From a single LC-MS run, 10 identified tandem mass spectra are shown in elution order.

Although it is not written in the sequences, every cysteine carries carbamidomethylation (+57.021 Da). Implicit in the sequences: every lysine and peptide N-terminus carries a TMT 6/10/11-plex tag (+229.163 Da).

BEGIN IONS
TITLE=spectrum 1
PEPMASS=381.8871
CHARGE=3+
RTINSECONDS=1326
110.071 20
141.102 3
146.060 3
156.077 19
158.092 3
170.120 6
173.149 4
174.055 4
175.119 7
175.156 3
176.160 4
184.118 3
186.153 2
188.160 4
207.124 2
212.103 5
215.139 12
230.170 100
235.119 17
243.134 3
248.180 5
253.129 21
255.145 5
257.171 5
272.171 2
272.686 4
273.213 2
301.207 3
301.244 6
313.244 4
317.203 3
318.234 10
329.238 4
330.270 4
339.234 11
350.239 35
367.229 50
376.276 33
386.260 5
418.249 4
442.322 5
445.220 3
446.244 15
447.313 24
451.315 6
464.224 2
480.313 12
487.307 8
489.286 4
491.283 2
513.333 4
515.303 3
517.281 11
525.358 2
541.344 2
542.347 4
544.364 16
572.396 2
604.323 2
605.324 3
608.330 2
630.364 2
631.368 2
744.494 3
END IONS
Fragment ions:
  230.170 intact tag
  367.229 b1+
  253.129 y2+
  110.071 immonium H
  156.077 y1+
  235.119 y2-H2O+
  480.313 b2+
  339.234 a1+
  184.118 b1++
  464.224 y4+
Candidate: HIISPNPH
Conf.: strong
Elemental formula: C49[13C]4H83N14[15N]O13 | Neutral mass: 1142.639 Da

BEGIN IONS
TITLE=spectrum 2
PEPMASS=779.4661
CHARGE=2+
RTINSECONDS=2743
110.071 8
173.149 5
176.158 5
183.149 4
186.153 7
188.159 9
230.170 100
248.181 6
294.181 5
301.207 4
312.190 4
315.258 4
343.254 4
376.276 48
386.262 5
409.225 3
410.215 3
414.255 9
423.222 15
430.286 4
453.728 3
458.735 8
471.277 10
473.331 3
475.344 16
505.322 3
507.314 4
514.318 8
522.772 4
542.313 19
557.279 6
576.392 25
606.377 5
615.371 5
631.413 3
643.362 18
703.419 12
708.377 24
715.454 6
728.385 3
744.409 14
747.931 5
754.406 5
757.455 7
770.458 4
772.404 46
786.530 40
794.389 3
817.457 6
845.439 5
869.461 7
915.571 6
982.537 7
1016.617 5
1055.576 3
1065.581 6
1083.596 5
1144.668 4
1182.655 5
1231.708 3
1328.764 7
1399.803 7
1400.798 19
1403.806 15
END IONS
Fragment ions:
  230.170 intact tag
  376.276 y1+
  772.404 b6+
  786.530 y5+
  576.392 y3+
  542.313 b4+
  643.362 b5+
  475.344 y2+
  744.409 a6+
  471.277 b3+
  414.255 b2+
  514.318 a4+
  869.461 b7+
  982.537 b8+
  1065.581 b9-H2O+
  915.571 y6+
  1083.596 b9+
  1182.655 b10+
  294.181 internal-PIT-H2O
  386.262 a2+
  1016.617 y7+
  1144.668 y9+
  770.458 precursor-H2O++
  312.190 internal-PIT
  1231.708 y10+
Candidate: PSGATEPITVK
Conf.: very strong
Elemental formula: C64[13C]8H122N14[15N]2O21 | Neutral mass: 1556.918 Da

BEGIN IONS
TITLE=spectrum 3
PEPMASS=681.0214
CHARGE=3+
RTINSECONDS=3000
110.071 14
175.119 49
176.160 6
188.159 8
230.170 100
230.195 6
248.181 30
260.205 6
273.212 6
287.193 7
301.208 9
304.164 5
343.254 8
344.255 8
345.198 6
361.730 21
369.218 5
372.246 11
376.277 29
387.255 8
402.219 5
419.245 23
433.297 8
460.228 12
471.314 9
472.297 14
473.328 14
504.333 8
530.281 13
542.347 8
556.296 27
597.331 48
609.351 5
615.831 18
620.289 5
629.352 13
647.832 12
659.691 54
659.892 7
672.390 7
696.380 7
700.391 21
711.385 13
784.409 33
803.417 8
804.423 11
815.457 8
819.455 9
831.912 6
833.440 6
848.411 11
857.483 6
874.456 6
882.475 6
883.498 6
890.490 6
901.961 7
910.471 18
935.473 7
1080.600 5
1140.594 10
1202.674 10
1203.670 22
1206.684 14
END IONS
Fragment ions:
  230.170 intact tag
  659.691 precursor-CH4SO+++
  175.119 y1+
  597.331 y7++
  784.409 b6-CH4SO+
  556.296 b4-CH4SO+
  419.245 y4++
  361.730 y3++
  711.385 y9++
  804.423 y11++
  848.411 b6+
  935.473 y5-NH3+
  287.193 b1+
  620.289 b4+
Candidate: GM[Oxidation]ADIDIQDDKW[Trp->Kynurenin]R
Conf.: strong
Elemental formula: C81[13C]8H143N21[15N]2O29S | Neutral mass: 2040.042 Da

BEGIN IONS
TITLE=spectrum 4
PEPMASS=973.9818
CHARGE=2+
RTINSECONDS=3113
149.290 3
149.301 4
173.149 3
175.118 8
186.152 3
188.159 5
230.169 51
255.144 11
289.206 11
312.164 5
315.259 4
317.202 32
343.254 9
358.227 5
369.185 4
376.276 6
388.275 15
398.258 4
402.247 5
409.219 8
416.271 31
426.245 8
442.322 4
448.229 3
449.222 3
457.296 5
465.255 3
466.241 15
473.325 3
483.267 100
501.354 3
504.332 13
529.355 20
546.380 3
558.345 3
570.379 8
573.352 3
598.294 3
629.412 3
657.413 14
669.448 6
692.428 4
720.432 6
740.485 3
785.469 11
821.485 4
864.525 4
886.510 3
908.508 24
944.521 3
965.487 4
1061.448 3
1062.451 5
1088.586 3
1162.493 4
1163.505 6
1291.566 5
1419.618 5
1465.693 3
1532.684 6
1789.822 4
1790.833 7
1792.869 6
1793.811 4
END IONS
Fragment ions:
  483.267 y5+
  230.169 intact tag
  317.202 b1+
  416.271 b2+
  529.355 b3+
  466.241 y5-NH3+
  388.275 a2+
  657.413 b4+
  785.469 b5+
  289.206 a1+
  255.144 y2-NH3+
  409.219 y4-NH3+
  426.245 y4+
  175.118 y1+
  312.164 y3-NH3+
  1162.493 y12+
  398.258 b2-H2O+
  629.412 a4+
  886.510 b6+
  501.354 a3+
  598.294 y6+
  1061.448 y11+
Candidate: SVLQQTGGSMMDGPGPR
Conf.: very strong
Elemental formula: C77[13C]4H136N23[15N]O27S2 | Organism: Mus musculus | Neutral mass: 1945.949 Da

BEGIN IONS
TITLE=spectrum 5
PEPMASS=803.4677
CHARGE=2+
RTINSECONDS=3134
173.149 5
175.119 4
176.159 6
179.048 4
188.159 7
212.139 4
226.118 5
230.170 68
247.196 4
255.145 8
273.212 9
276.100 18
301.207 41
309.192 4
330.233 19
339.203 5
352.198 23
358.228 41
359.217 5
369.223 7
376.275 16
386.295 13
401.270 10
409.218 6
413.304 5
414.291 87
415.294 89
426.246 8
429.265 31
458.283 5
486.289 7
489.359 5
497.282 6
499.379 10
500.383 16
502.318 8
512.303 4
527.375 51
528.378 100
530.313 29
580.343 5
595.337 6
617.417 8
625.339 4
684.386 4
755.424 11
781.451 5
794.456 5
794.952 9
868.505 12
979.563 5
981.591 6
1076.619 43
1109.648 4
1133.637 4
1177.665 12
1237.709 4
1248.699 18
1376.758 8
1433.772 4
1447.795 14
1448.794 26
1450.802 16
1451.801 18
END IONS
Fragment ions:
  230.170 intact tag
  1076.619 y11+
  358.228 b1+
  429.265 b2+
  530.313 b3+
  352.198 y3-NH3+
  330.233 a1+
  1248.699 y13+
  868.505 b7+
  1177.665 y12+
  755.424 b6+
  401.270 a2+
  794.952 precursor-NH3++
  502.318 a3+
  255.145 y2-NH3+
  426.246 y4+
  369.223 y3+
  409.218 y4-NH3+
  981.591 b8+
  497.282 y5+
  794.456 precursor-H2O++
  226.118 internal-PGA
  979.563 y10+
  339.203 internal-PGAL
  580.343 internal-PGALLQ
  175.119 y1+
  1109.648 b9+
  1237.709 b11+
  625.339 y6+
  684.386 b5+
  512.303 b3-H2O+
Candidate: QATPGALLQAGPPR
Conf.: very strong
Elemental formula: C68[13C]4H121N20[15N]O20 | Neutral mass: 1604.921 Da

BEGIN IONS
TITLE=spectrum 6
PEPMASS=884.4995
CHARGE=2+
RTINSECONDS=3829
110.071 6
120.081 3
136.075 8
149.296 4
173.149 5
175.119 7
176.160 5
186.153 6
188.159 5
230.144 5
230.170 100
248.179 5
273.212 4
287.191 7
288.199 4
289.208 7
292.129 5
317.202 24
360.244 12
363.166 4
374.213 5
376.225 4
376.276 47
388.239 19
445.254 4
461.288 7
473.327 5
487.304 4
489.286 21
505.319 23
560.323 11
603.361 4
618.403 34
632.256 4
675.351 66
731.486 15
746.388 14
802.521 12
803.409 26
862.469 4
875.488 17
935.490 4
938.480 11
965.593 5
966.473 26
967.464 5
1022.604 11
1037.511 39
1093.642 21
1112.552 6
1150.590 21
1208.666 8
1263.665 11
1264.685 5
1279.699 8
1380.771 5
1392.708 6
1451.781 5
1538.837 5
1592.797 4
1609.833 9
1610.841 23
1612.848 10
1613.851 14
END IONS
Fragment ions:
  230.170 intact tag
  675.351 b5+
  376.276 y1+
  1037.511 b9+
  618.403 y3+
  966.473 b8+
  803.409 b7+
  317.202 b1+
  505.319 y2+
  489.286 b3+
  1093.642 y8+
  1150.590 b10+
  388.239 b2+
  875.488 precursor-H2O++
  731.486 y4+
  746.388 b6+
  360.244 a2+
  802.521 y5+
  560.323 b4+
  1022.604 y7+
  938.480 a8+
  1263.665 b11+
  136.075 immonium Y
  1208.666 y9+
  1279.699 y10+
  461.288 a3+
  289.208 a1+
  1392.708 b12+
  1451.781 y12+
  292.129 internal-AGY
  965.593 y6+
  363.166 internal-AGYA
  487.304 y2-H2O+
Candidate: SATADAGYAILEK
Conf.: very strong
Elemental formula: C73[13C]8H132N16[15N]2O25 | Neutral mass: 1766.984 Da

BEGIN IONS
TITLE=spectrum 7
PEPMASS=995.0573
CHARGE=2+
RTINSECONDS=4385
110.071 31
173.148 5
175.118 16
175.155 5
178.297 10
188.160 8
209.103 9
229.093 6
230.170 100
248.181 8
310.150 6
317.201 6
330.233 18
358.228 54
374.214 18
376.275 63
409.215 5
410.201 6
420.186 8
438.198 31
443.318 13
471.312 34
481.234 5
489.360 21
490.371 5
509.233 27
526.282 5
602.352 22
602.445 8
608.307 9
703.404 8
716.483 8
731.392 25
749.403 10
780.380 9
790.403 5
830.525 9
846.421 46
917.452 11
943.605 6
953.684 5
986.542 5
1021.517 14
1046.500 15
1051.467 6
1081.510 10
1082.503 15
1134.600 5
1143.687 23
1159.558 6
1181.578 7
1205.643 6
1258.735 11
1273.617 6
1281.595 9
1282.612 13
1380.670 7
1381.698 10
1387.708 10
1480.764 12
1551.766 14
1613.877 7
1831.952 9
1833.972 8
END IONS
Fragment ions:
  230.170 intact tag
  376.275 y1+
  358.228 b1+
  846.421 b5+
  471.312 b2+
  731.392 b4+
  1143.687 y8+
  602.352 b3+
  489.360 y2+
  330.233 a1+
  1046.500 b7+
  443.318 a2+
  917.452 b6+
  1258.735 y9+
  830.525 y5+
  716.483 y4+
  703.404 a4+
  602.445 y3+
  1613.877 y12-H2O+
  943.605 y6+
  229.093 internal-NN
  1273.617 b9+
  986.542 precursor-NH3++
Candidate: QIMEN[Deamidated]AEINNIIK
Conf.: very strong
Elemental formula: C81[13C]8H151N19[15N]2O27S | Neutral mass: 1988.100 Da

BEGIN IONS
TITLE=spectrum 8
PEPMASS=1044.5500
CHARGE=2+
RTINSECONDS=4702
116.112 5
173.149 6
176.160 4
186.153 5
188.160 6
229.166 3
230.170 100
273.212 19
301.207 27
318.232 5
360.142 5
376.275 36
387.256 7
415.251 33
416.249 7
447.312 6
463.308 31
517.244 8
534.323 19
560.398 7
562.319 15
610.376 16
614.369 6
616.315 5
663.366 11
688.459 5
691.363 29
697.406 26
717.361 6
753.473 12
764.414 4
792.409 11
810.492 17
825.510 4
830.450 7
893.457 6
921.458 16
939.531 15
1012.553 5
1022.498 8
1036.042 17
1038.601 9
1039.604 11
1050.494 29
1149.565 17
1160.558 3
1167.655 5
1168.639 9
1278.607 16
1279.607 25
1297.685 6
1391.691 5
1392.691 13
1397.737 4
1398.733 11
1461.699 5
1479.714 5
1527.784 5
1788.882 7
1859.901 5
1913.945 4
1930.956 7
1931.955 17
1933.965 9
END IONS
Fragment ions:
  230.170 intact tag
  376.275 y1+
  415.251 b2+
  463.308 y2+
  691.363 b4+
  1050.494 b7+
  301.207 b1+
  697.406 y4+
  1279.607 b9+ isotope
  273.212 a1+
  534.323 a3+
  1036.042 precursor-NH3++
  810.492 y5+
  1149.565 b8+
  1278.607 b9+
  921.458 b6+
  610.376 y3+
  939.531 y6+
  562.319 b3+
  663.366 a4+
  792.409 b5+
  1039.604 y7+ isotope
  1038.601 y7+
  1022.498 a7+
  387.256 a2+
  893.457 a6+
  1461.699 b11-NH3+
  1391.691 b10+
  1167.655 y8+
  360.142 internal-ETE
  764.414 a5+
  1397.737 y10+
Candidate: ANFETEEVELSFSK
Conf.: very strong
Elemental formula: C88[13C]8H148N18[15N]2O31 | Neutral mass: 2087.085 Da

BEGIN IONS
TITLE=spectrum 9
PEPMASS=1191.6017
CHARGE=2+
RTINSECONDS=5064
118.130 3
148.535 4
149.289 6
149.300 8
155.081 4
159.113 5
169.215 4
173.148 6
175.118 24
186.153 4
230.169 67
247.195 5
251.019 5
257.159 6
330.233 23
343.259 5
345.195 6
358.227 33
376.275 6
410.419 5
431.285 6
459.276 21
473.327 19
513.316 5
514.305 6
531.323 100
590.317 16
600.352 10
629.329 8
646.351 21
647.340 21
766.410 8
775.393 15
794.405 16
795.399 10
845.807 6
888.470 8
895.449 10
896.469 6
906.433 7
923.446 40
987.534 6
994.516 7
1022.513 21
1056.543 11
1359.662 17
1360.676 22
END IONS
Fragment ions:
  531.323 y5+
  230.169 intact tag
  923.446 b6+
  358.227 b1+
  175.118 y1+
  330.233 a1+
  1360.676 y13+ isotope
  459.276 b2+
  647.340 b4+
  1022.513 b7+
  646.351 y6+
  1359.662 y13+
  794.405 b5+
  590.317 b3+
  775.393 y7+
  895.449 a6+
  629.329 b4-H2O+
  766.410 a5+
  994.516 a7+
  431.285 a2+
  257.159 y2-NH3+
  513.316 y5-H2O+
  155.081 internal-PG
Candidate: QTMGFEVPGLTSEEN[Deamidated]GLSVR with an M+1 precursor
Conf.: strong
Elemental formula: C99[13C]4H166N25[15N]O36S | Organism: Mus musculus | Neutral mass: 2381.189 Da (M+1 peak)

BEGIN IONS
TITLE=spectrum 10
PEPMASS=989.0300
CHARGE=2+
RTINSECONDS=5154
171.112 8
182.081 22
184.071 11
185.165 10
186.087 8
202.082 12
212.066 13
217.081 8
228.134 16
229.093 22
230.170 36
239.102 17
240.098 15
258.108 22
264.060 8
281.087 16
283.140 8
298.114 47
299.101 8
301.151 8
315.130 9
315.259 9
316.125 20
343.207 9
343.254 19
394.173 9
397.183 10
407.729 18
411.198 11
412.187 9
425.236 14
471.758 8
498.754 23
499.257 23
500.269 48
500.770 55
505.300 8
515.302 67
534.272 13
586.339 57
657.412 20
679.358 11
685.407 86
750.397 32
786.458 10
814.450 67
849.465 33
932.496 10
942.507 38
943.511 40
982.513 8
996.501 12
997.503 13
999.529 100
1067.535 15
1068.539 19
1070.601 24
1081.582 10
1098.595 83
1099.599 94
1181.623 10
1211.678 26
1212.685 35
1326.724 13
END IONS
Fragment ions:
  999.529 b8+
  1099.599 b9+ isotope
  685.407 b5+
  1098.595 b9+
  515.302 b3+
  814.450 b6+
  586.339 b4+
  298.114 internal-NNS-H2O
  943.511 b7+ isotope
  942.507 b7+
  230.170 intact tag
  1212.685 b10+ isotope
  1211.678 b10+
  1070.601 a9+
  182.081 y1+
  316.125 internal-NNS
  657.412 a5+
  343.254 b1+
  239.102 y2+
  786.458 a6+
  315.130 internal-EQG
  315.259 a1+
  301.151 internal-NSV
  283.140 internal-NSV-H2O
Candidate: LGDAVEQGVINNSVLGY
Conf.: very strong
Elemental formula: C84[13C]4H142N21[15N]O29 | Organism: Mus musculus | Neutral mass: 1976.045 Da

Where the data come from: The study's record names Homo sapiens and Mus musculus. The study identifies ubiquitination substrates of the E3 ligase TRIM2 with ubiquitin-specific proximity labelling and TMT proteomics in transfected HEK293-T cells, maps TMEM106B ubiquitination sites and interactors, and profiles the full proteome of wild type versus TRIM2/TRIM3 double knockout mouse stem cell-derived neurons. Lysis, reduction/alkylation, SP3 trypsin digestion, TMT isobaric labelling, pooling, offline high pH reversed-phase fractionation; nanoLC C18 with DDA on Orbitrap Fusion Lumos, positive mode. Experimental condition: method: TMT isobaric labelling, high pH reversed-phase fractionation, nanoLC-MS/MS DDA; fraction: fraction 11. The proteins underwent trypsin digestion. These are HCD spectra.